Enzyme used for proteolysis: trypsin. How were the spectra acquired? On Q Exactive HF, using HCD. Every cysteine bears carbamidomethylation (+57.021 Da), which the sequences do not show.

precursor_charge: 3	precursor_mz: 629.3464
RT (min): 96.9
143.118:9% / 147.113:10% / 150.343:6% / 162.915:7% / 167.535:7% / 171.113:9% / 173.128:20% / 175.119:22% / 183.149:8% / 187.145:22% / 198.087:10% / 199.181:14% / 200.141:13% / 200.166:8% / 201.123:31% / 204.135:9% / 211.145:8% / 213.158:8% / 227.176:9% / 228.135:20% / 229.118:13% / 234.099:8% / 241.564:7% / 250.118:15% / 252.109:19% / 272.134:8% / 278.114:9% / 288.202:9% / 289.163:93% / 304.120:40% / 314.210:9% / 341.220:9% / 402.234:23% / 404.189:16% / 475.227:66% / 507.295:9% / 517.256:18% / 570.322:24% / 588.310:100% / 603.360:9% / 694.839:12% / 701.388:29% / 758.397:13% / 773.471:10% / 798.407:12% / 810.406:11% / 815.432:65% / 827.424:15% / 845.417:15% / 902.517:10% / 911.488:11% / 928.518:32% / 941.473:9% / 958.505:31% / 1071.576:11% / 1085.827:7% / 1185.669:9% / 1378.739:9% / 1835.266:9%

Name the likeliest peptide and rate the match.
{"GGHPPAIQSLLNLLADNR": "high"}

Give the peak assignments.
175.119  y1
289.163  y2
404.189  y3
475.227  y4
588.310  y5
701.388  y6
815.432  y7
928.518  y8
252.109  b3
517.256  b6
758.397  b8
845.417  b9
958.505  b10
1071.576  b11
272.134  y2-NH3
798.407  y7-NH3
911.488  y8-NH3
234.099  b3-H2O
827.424  b9-H2O
941.473  b10-NH3
173.128  SL-CO internal
199.181  LL-CO internal
200.141  LN-CO internal
201.123  SL internal
227.176  LL internal
228.135  LN internal
314.210  SLL internal
341.220  LLN internal
507.295  PPAIQ internal

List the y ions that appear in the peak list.
y1, y2, y3, y4, y5, y6, y7 and y8.

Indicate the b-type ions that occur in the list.
b3, b6, b8, b9, b10 and b11.

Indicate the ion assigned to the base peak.
m/z 588.310 is labelled y5, which refers to the last 5 residues (LADNR), charge 1+.